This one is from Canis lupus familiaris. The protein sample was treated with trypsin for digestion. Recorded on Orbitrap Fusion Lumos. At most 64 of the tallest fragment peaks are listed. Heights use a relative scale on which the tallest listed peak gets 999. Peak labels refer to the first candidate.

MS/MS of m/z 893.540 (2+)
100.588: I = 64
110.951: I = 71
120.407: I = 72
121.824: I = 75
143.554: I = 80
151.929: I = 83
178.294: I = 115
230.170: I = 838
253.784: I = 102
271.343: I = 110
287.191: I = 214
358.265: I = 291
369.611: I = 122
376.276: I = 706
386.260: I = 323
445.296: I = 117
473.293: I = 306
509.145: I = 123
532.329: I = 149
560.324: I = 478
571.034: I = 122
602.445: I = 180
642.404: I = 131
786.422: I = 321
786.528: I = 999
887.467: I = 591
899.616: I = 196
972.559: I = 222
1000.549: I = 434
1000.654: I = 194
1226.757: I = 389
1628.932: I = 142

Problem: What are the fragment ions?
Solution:
whole tag 230.170
b(1) 287.191
a(2) 358.265
y(1) 376.276
b(2) 386.260
a(3) 445.296
b(3) 473.293
a(4) 532.329
b(4) 560.324
y(3) 602.445
b(6) 786.422
y(5) 786.528
b(7) 887.467
y(6) 899.616
a(8) 972.559
b(8) 1000.549
y(7) 1000.654
y(9) 1226.757

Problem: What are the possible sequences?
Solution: (+229.16)-GVSSPETLPSLLK(+229.16)
Assignment confidence: 99%

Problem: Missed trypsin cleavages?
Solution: Missed cleavages: none.

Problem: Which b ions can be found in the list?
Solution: b1, b2, b3, b4, b6, b7 and b8.

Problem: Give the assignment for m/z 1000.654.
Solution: m/z 1000.654, ion y(7), the last 7 residues (TLPSLLK), charge 1+.